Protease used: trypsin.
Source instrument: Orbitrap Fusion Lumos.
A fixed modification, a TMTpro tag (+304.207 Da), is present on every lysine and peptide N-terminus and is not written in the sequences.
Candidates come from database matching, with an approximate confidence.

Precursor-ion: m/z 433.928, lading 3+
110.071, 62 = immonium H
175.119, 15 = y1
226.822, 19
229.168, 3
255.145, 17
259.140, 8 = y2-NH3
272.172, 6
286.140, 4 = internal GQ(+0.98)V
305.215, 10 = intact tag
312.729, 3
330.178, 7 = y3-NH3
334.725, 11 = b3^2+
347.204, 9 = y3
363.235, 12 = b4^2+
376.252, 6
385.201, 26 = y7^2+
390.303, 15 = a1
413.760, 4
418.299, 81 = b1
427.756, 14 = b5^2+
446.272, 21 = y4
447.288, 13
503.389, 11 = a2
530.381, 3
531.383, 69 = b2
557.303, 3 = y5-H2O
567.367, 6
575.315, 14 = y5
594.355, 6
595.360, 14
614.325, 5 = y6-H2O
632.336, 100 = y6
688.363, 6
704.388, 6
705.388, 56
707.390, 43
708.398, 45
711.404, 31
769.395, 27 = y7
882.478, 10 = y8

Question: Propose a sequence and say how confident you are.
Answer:
  LIHGQ(+0.98)VATR (firm, 99%)